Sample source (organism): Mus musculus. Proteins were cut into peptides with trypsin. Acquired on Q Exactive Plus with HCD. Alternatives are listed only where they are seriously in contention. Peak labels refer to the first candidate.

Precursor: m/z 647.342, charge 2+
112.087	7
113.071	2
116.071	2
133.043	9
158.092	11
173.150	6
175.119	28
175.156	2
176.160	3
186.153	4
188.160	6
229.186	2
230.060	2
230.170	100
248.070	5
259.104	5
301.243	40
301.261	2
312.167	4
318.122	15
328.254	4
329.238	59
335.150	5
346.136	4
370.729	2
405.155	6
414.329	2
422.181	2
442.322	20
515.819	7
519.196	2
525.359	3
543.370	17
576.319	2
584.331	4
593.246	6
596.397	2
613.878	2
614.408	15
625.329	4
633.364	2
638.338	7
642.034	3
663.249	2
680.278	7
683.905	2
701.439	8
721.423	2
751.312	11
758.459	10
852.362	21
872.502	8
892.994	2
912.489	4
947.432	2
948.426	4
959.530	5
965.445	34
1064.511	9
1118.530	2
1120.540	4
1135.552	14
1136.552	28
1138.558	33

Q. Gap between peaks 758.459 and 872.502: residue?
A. Spacing 114.043 -> asparagine (N), residue mass 114.043.

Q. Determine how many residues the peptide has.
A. The peptide has 10 residues.

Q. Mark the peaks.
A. 175.119 y1 +R, 335.150 y2 +C(cam), 422.181 y3 +S, 593.246 y5 +GN, 680.278 y6 +S, 751.312 y7 +A, 852.362 y8 +T, 965.445 y9 +L, 329.238 b1 +(tmt)-V, 442.322 b2 +L, 543.370 b3 +T, 614.408 b4 +A, 701.439 b5 +S, 758.459 b6 +G, 872.502 b7 +N, 959.530 b8 +S, 158.092 y1-17, 318.122 y2-17, 405.155 y3-17, 519.196 y4-17, 663.249 y6-17, 947.432 y9-18, 948.426 y9-17, 525.359 b3-18, 596.397 b4-18, 301.243 a1, 414.329 a2, 638.338 prec-18^2, 230.060 int. SC(cam)-18, 248.070 int. SC(cam), 259.104 int. SGN, 346.136 int. SGNS, 112.087 immonium R-17, 133.043 immonium C(cam), 230.170 whole tag

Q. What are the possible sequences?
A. (tmt)-VLTASGNSC(cam)R (prob. 0.99)

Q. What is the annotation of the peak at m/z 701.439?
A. Peak m/z 701.439 -> b5: the first 5 residues (VLTAS), charge 1+.